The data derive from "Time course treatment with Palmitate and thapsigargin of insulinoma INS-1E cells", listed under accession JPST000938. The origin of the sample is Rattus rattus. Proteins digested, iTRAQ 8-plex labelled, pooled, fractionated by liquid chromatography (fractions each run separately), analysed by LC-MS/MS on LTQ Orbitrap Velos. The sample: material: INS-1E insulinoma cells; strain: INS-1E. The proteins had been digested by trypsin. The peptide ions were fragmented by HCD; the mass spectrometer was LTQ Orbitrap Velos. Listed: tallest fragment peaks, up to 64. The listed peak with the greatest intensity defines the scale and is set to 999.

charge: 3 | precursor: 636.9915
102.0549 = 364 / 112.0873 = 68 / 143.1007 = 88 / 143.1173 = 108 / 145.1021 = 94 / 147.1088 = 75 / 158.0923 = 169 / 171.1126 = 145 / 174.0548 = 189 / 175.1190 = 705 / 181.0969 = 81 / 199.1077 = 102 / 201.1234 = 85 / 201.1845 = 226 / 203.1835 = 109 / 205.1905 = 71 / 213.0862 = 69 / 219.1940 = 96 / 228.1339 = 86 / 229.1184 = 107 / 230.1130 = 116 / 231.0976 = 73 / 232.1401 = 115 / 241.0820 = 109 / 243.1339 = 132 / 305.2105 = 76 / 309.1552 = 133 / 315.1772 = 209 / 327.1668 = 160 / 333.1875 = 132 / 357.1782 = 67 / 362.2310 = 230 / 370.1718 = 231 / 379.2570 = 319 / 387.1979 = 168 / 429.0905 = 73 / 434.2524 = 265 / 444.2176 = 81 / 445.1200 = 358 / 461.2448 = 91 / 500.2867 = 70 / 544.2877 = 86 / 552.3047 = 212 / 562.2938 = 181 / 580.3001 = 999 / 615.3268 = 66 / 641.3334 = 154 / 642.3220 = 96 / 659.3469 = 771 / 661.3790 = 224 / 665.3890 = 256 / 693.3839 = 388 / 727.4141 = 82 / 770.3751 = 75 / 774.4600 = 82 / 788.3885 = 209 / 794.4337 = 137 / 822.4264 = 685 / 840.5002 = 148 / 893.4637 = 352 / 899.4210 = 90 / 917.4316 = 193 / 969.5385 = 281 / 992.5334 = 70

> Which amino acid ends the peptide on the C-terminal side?
Arginine, R.

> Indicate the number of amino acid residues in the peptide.
Residue count: 14.

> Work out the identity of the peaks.
y1: 175.1190
y2: 232.1401
y3: 333.1875
y4: 461.2448
y5: 562.2938
y6: 659.3469
y7: 788.3885
y8: 917.4316
b1: 362.2310
b2: 580.3001
b3: 693.3839
b4: 822.4264
b5: 893.4637
b6: 992.5334
y1-NH3: 158.0923
y3-H2O: 315.1772
y4-NH3: 444.2176
y6-H2O: 641.3334
y6-NH3: 642.3220
y7-H2O: 770.3751
y8-H2O: 899.4210
a2: 552.3047
a3: 665.3890
a4: 794.4337
int AV-CO: 143.1173
int AV: 171.1126
int PT-H2O: 181.0969
int PT: 199.1077
int VE-CO: 201.1234
int VE: 229.1184
int TQ: 230.1130
int LE: 243.1339
int PTQ-H2O: 309.1552
int PTQ: 327.1668
immonium E: 102.0549
immonium R-NH3: 112.0873
whole tag: 305.2105

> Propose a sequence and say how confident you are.
- [+304.2054]-GW[+31.9898]LEAVEEPTQTGR [90%]

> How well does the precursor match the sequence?
-0.3 ppm, based on a calculated m/z of 636.9917.

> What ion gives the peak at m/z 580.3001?
The peak at m/z 580.3001 comes from b2, that is, the first 2 residues (GW), charge 1+.

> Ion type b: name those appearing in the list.
b1, b2, b3, b4, b5 and b6.

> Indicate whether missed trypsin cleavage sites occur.
Zero.